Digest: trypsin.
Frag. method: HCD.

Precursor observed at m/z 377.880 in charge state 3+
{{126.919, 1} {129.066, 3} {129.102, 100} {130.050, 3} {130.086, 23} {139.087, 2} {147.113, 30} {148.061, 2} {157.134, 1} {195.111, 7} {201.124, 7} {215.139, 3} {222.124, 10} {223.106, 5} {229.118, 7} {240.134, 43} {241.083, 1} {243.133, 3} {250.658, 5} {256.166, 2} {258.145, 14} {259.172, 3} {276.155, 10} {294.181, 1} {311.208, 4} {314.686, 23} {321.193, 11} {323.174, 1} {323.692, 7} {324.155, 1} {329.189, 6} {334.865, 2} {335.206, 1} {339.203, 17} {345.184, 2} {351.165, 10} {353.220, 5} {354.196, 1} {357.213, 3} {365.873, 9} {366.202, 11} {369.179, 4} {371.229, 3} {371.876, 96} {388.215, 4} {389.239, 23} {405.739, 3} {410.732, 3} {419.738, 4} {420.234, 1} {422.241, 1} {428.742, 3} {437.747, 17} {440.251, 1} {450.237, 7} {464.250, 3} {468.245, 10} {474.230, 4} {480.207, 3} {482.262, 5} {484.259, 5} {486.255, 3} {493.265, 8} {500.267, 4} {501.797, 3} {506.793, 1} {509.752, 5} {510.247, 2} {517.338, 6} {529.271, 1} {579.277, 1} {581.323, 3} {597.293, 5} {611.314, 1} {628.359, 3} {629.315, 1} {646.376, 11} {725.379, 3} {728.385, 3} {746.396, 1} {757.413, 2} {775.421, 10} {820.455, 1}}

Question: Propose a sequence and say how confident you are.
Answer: EKVEEKLEK
Certainty: 0.99
Other candidates: none

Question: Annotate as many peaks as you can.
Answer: 129.102 [y1-H2O]; 130.086 [y1-NH3]; 147.113 [y1]; 201.124 [internal VE-CO]; 215.139 [internal LE-CO]; 229.118 [internal VE]; 240.134 [b2-H2O]; 243.133 [internal LE]; 250.658 [y4-NH3(2+)]; 258.145 [b2]; 259.172 [y4(2+)]; 276.155 [y2]; 314.686 [y5-H2O(2+)]; 323.692 [y5(2+)]; 334.865 [y8(3+)]; 339.203 [b3-H2O]; 357.213 [b3]; 371.229 [y3-H2O]; 371.876 [precursor-H2O(3+)]; 388.215 [y6(2+)]; 389.239 [y3]; 419.738 [b7-H2O(2+)]; 420.234 [b7-NH3(2+)]; 428.742 [b7(2+)]; 437.747 [y7(2+)]; 468.245 [b4-H2O]; 484.259 [b8-H2O(2+)]; 486.255 [b4]; 493.265 [b8(2+)]; 501.797 [y8(2+)]; 517.338 [y4]; 597.293 [b5-H2O]; 628.359 [y5-H2O]; 646.376 [y5]; 725.379 [b6-H2O]; 757.413 [y6-H2O]; 775.421 [y6]